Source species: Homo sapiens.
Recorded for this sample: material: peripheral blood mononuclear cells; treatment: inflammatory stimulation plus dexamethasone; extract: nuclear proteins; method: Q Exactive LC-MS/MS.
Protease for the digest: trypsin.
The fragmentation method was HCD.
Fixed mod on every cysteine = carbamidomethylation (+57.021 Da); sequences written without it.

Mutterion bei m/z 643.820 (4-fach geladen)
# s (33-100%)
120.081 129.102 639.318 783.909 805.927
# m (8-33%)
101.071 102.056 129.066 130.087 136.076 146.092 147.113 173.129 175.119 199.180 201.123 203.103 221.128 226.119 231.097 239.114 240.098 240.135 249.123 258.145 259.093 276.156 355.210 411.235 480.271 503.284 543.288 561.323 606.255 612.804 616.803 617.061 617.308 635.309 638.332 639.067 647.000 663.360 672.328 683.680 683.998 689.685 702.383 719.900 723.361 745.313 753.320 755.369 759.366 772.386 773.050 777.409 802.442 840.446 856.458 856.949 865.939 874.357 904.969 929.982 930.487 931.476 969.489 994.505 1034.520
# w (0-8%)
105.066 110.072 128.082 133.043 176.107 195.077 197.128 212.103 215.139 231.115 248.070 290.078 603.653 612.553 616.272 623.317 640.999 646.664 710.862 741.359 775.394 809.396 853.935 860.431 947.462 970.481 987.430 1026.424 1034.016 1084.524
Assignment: QQFTEEEIYKDRDSQITAIEK via the M+1 peak, probability 0.90
Explained intensity: 48% | Residues whose order the peaks leave open: D11-I16, T17-I19
Annotated peaks:
  101.071 a1
  102.056 immonium E
  120.081 immonium F
  129.102 y1-H2O
  130.087 y1-NH3
  136.076 immonium Y
  147.113 y1
  239.114 b2-H2O
  240.098 b2-NH3
  258.145 y2-H2O
  276.156 y2
  561.323 y5
  603.653 y15+++
  616.272 b5-H2O
  638.332 y11++
  639.067 p-H2O++++
  639.318 p-NH3++++
  646.664 y16+++
  647.000 y16+++ 13C
  689.685 y17+++
  702.383 y12++
  723.361 y18+++
  745.313 b6-H2O
  772.386 y19+++
  775.394 y13-NH3++
  783.909 y13++
  840.446 y14++
  874.357 b7-H2O
  904.969 y15++
  969.489 y16++
  987.430 b8-H2O
  1034.016 y17++
  1034.520 y17++ 13C
  1084.524 y18++